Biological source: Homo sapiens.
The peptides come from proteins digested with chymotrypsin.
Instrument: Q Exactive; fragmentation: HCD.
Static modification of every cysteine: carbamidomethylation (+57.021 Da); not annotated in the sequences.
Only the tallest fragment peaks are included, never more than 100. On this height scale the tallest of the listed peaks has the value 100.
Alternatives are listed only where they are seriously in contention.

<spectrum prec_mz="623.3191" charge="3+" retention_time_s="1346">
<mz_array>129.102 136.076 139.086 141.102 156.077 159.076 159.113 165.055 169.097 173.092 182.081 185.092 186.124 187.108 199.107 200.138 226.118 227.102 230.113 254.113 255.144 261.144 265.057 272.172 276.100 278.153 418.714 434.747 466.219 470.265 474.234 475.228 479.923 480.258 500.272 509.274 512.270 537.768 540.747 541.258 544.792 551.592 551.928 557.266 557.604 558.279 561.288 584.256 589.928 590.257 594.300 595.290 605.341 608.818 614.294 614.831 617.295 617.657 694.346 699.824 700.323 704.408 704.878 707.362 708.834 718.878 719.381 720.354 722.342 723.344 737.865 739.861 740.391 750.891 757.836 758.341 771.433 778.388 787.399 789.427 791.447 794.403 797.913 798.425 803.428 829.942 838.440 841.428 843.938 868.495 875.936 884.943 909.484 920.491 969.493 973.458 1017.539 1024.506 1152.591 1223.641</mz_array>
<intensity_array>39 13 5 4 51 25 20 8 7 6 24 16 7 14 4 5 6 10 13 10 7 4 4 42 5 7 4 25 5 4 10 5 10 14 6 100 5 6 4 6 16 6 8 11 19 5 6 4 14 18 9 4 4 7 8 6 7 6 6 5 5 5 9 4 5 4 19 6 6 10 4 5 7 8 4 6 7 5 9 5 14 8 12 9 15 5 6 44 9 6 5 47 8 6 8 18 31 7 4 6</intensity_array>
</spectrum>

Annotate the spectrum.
{"y_1 +Y": 182.081, "y_7": 838.440, "y_8 +A": 909.484, "y_9 +D": 1024.506, "y_10 +K": 1152.591, "y_11 +A": 1223.641, "y_13²⁺ +GK": 704.878, "y_15²⁺ +GE": 797.913, "y_16²⁺ +S": 841.428, "y_16³⁺": 561.288, "y_17²⁺ +S": 884.943, "b_2 +VS": 187.108, "b_16²⁺": 787.399, "b_17²⁺ +I": 843.938, "y_17-H2O²⁺": 875.936, "b_2-H2O": 169.097, "b_16-H2O²⁺": 778.388, "a_2": 159.113, "Y immonium": 136.076}

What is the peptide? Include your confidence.
1. VSSGEGKAKDAGQRTTIY, confident, 99%